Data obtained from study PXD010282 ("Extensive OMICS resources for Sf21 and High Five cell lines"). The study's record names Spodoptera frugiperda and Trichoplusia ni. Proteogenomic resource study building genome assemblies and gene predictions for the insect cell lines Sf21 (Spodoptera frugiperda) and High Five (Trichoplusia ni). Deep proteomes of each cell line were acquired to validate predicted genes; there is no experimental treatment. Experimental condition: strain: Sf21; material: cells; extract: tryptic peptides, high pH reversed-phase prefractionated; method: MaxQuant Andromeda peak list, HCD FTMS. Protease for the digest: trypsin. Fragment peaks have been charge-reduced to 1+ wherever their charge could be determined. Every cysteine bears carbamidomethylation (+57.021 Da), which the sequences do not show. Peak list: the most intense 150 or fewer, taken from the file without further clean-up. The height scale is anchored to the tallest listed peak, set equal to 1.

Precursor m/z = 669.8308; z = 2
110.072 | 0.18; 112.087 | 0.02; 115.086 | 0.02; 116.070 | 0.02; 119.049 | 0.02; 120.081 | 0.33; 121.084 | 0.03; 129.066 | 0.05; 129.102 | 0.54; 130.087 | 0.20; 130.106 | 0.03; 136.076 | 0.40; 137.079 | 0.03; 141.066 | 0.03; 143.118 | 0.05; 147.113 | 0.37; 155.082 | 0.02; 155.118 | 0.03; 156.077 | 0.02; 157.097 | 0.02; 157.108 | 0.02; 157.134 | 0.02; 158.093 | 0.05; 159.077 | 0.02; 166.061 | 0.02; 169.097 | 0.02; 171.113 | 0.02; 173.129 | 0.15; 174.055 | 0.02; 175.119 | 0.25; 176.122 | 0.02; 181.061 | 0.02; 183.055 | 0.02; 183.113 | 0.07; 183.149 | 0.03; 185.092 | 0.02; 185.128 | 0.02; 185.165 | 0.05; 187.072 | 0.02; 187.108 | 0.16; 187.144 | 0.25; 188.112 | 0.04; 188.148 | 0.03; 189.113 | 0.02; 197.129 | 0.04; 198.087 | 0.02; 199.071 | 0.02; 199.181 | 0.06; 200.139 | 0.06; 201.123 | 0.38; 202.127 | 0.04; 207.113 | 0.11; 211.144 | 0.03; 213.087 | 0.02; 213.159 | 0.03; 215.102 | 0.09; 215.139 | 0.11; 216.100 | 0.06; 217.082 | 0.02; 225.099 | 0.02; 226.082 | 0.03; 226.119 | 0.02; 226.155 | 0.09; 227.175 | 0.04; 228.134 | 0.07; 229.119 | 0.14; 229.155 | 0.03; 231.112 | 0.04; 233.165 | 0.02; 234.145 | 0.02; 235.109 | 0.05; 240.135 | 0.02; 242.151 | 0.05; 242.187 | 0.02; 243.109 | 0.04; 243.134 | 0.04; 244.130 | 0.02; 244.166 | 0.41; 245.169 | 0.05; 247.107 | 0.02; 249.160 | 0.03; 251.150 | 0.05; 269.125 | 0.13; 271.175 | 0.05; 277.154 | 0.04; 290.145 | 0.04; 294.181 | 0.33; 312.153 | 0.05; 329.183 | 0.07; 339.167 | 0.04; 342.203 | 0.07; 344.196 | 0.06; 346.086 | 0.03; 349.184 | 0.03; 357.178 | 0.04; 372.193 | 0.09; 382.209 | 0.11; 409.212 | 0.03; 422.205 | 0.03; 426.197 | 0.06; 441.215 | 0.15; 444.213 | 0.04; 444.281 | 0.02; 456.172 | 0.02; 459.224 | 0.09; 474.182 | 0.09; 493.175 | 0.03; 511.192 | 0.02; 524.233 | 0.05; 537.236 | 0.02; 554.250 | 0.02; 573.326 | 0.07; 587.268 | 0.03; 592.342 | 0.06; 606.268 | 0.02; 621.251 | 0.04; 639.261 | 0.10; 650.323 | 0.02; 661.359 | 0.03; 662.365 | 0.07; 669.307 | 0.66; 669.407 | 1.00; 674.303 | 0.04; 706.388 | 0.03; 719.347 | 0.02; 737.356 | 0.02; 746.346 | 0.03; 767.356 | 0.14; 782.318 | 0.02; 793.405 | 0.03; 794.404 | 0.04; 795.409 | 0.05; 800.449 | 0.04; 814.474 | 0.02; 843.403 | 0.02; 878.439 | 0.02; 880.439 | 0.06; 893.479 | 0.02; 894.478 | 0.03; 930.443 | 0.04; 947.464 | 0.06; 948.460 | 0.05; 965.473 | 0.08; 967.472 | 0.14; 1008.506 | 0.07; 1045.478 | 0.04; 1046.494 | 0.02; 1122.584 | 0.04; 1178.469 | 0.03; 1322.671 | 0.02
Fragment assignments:
- y1-H2O, 129.10
- y1, 147.11
- imm F, 120.08
- y2, 294.18
- y1-NH3, 130.09
- b4-H2O, 441.22
- y6, 767.36
- y8, 967.47
- y5, 639.26
- b3, 372.19
- b4, 459.22
- KDDD internal, 474.18
- y7, 880.44
- a3, 344.20
- y4, 524.23
- y2-NH3, 277.15
- a2, 231.11
- y5-H2O, 621.25
- b9, 1045.48
- DDD internal, 346.09
- y3, 409.21
- imm F isotope, 121.08
- y1-H2O isotope, 130.11
Candidates:
1. [Gln->pyro-Glu]-QFISIKDDDFK | 99%
Theoretical neutral mass: 1337.6503 Da
Precursor neutral mass: 1337.647 Da
Order not shown by the fragments: Q1-I3